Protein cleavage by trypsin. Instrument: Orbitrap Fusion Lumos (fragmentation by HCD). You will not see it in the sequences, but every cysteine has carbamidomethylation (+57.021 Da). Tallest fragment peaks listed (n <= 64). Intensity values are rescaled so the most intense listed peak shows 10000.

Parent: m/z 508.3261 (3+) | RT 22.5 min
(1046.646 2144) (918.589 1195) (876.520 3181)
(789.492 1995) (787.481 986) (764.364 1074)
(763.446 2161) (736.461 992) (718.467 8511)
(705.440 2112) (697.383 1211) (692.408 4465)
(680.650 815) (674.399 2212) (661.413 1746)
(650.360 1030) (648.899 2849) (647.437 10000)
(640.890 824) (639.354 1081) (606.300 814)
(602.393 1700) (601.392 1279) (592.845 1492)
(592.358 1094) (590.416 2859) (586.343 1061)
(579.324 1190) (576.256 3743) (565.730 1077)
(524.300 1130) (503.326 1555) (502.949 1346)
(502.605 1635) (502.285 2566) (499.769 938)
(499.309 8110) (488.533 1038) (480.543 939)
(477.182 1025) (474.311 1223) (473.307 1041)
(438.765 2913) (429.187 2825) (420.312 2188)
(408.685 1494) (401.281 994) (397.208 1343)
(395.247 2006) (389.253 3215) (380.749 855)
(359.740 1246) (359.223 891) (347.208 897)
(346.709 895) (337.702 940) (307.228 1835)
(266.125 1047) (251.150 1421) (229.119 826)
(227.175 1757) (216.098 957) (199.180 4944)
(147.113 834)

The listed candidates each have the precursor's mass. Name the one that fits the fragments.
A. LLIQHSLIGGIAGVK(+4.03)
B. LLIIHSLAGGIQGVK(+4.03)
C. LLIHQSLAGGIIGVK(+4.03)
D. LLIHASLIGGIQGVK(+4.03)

Answer: C, LLIHQSLAGGIIGVK(+4.03).

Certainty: 99%
Peak identities:
- y3, 307.228
- y4, 420.312
- y6, 590.416
- y7, 647.437
- y8, 718.467
- y8^2, 359.740
- y10, 918.589
- y11, 1046.646
- y12^2, 592.358
- y13^2, 648.899
- y14^2, 705.440
- b2, 227.175
- b6, 692.408
- b6^2, 346.709
- b8, 876.520
- b8^2, 438.765
- b6-H2O, 674.399
- b6-H2O^2, 337.702
- b7-H2O, 787.481
- a2, 199.180
- internal-QS, 216.098
- internal-IH, 251.150
- internal-HQ, 266.125